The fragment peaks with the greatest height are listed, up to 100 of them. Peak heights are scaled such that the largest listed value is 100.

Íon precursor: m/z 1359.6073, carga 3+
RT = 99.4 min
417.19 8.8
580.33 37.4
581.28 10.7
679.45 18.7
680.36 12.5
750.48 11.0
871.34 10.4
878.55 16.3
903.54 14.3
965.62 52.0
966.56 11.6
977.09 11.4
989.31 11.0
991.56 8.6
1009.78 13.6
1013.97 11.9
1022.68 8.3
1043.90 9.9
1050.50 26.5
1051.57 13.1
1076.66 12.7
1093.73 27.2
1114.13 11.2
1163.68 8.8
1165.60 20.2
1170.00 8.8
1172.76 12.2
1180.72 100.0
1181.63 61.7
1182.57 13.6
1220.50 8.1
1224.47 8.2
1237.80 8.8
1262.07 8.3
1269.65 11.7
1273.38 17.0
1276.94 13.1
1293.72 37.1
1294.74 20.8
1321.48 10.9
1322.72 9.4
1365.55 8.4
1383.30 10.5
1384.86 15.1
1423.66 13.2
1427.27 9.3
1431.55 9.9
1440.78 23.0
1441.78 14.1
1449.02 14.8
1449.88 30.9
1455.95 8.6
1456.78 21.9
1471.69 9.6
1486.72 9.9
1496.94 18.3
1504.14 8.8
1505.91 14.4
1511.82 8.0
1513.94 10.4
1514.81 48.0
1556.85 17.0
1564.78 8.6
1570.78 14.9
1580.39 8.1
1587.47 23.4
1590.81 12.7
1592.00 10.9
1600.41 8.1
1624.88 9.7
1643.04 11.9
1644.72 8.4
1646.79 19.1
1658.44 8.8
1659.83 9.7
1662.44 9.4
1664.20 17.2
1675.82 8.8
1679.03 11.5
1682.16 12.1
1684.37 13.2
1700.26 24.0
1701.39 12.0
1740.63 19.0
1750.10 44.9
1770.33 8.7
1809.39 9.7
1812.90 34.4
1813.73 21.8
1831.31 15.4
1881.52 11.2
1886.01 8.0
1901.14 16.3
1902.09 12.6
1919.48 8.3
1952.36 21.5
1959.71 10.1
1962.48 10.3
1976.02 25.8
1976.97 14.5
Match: MYEDNHIFN(deam)GEYQGLYSISDEEFLSQSQAVYQNR isolated at M+1, probability 45% or MYEDNHIFN(deam)GEYQ(deam)GLYSISDEEFLSQSQAVYQNR, probability 20% or MYEDNHIFN(deam)GEYQGLYSISDEEFLSQ(deam)SQAVYQNR, probability 10% or other, probability 25%
Neutral mass: 4075.800 Da (M+1 peak)
Assignments under the best match:
m/z 417.19: y3
m/z 580.33: y4
m/z 581.28: y4 iso1
m/z 679.45: y5
m/z 750.48: y6
m/z 878.55: y7
m/z 903.54: b7
m/z 965.62: y8
m/z 966.56: y8 iso1
m/z 1050.50: b8
m/z 1051.57: b8 iso1
m/z 1076.66: y9-NH3
m/z 1093.73: y9
m/z 1163.68: y10-NH3
m/z 1165.60: b9
m/z 1180.72: y10
m/z 1181.63: y10 iso1
m/z 1293.72: y11
m/z 1294.74: y11 iso1
m/z 1383.30: b23-H2O++
m/z 1440.78: y12
m/z 1441.78: y12 iso1
m/z 1449.02: b24++
m/z 1513.94: y26++
m/z 1514.81: b12
m/z 1587.47: y27++
m/z 1664.20: b28++
m/z 1812.90: b15
m/z 1813.73: b15 iso1
m/z 1901.14: y16
m/z 1902.09: y16 iso1
m/z 1976.02: b16
m/z 1976.97: b16 iso1

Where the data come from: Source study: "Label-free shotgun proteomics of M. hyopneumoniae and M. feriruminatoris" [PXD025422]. Organisms in this study: Mesomycoplasma hyopneumoniae 232 and Mycoplasma feriruminatoris. Peptides were produced with trypsin as the protease. Fragmentation by CID; spectra measured on LTQ Orbitrap Velos. The fragment scans are low resolution (about ±0.5 m/z).